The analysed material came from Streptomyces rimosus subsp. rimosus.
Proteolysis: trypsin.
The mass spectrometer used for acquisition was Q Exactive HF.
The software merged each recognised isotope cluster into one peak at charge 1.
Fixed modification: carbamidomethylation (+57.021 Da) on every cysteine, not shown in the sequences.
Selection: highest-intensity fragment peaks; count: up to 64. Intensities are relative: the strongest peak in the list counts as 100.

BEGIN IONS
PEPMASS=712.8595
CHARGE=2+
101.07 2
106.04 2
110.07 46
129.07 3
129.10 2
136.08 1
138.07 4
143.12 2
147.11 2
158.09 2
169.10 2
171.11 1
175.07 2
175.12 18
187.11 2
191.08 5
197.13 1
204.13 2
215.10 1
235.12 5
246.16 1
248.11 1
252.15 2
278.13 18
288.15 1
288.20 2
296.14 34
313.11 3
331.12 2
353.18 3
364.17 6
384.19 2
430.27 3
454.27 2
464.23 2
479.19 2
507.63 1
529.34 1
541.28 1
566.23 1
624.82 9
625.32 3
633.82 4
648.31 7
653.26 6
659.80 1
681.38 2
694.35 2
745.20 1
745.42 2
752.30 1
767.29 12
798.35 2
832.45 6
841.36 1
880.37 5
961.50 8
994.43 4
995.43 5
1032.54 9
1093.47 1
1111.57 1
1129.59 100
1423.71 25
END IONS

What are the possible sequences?
SAHPAESSEVLAAR
Reliability: 0.99

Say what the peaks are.
110.07,immonium H
158.09,y1-NH3
169.10,int(PA)
175.07,int(SS)
175.12,y1
235.12,int(HP)
246.16,y2
278.13,b3-H2O
296.14,b3
430.27,y4
464.23,b5
529.34,y5
624.82,y12-H2O 2+
625.32,y12-NH3 2+
633.82,y12 2+
745.42,y7
832.45,y8
961.50,y9
995.43,b10
1032.54,y10
1111.57,y11-H2O
1129.59,y11

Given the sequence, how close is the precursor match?
theoretical_mz=712.8601; error=-0.8 ppm.

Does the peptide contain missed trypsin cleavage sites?
None present.